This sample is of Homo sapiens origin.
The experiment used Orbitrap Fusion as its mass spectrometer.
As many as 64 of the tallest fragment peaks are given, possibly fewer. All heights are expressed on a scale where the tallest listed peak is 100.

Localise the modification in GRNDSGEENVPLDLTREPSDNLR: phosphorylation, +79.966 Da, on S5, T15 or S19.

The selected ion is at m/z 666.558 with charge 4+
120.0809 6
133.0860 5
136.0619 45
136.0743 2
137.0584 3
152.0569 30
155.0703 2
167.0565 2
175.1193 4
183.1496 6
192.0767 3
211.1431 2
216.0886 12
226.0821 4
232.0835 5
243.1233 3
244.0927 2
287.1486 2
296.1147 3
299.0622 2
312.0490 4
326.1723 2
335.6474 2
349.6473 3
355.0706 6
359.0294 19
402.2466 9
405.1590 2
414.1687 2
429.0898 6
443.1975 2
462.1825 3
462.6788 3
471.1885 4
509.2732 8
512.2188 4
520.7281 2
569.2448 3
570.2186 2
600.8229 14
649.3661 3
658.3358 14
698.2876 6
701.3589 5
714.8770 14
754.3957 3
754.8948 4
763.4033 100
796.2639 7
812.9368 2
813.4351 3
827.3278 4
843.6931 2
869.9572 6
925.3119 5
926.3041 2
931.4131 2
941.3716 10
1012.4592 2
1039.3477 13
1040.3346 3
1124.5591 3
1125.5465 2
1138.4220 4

Placement on S5 fits y10²⁺ at 600.8229, y11²⁺ at 658.3358 and y13²⁺ at 763.4033; placement on T15 does not. Fits S5, not S19: y10²⁺ at 600.8229, y11²⁺ at 658.3358 and y13²⁺ at 763.4033. The peptide is GRNDS(+79.97)GEENVPLDLTREPSDNLR; the site is S5.

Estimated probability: 0.99
Identified fragments:
- y1, 175.1193
- int. PL-CO, 183.1496
- int. PL, 211.1431
- int. EN-H2O, 226.0821
- int. EN, 244.0927
- int. PLD, 326.1723
- b7-H3PO4²⁺, 349.6473
- y3, 402.2466
- b8-H3PO4²⁺, 414.1687
- b4, 443.1975
- b9-H3PO4²⁺, 471.1885
- y13³⁺, 509.2732
- b5-H3PO4, 512.2188
- b10-H3PO4²⁺, 520.7281
- b6-H3PO4, 569.2448
- y10²⁺, 600.8229
- y11²⁺, 658.3358
- b7-H3PO4, 698.2876
- y6, 701.3589
- y12²⁺, 714.8770
- y13-H2O²⁺, 754.3957
- y13-NH3²⁺, 754.8948
- y13²⁺, 763.4033
- b7, 796.2639
- y14²⁺, 812.9368
- y14²⁺ 13C, 813.4351
- b8-H3PO4, 827.3278
- y15²⁺, 869.9572
- b8, 925.3119
- b8 13C, 926.3041
- b9-H3PO4, 941.3716
- b9, 1039.3477
- b9 13C, 1040.3346
- b10, 1138.4220